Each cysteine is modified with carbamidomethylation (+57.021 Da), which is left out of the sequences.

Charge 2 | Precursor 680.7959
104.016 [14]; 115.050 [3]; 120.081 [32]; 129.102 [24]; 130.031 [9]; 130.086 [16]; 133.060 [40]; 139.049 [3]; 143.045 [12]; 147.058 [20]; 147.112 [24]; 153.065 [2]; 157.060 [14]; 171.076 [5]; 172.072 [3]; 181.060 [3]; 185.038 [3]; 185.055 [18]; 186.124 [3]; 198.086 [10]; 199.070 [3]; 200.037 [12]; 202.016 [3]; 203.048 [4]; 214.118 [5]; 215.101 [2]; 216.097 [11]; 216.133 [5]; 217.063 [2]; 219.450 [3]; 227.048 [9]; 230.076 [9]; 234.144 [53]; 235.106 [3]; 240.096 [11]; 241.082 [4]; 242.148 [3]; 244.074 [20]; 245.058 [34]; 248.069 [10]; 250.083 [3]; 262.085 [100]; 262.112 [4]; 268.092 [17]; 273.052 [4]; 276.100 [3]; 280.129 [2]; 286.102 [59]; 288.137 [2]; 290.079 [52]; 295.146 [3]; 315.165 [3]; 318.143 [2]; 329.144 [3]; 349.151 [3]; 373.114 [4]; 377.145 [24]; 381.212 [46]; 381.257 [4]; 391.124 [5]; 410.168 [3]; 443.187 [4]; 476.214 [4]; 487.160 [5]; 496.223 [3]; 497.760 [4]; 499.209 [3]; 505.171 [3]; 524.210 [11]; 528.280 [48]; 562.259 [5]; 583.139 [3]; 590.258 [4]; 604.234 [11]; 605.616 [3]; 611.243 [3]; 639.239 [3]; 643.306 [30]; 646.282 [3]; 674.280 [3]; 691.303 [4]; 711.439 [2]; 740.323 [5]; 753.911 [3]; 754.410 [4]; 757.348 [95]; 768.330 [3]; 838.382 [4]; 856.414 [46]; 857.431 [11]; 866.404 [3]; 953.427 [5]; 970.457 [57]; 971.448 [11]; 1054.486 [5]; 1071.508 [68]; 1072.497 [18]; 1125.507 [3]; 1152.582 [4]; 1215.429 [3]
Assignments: none
Sequence: unassigned

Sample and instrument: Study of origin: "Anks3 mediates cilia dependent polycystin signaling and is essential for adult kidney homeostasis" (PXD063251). The specimen is from Mus musculus. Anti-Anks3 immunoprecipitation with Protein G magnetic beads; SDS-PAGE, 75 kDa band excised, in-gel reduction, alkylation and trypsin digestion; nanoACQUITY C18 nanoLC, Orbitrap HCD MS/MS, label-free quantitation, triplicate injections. The sample: strain: Pkd1 flox/flox; Pax8rtTA; TetOCre; material: primary kidney cell culture; extract: anti-Anks3 immunoprecipitate, 75 kDa gel band. Protease: trypsin. The instrument used was Q Exactive Plus.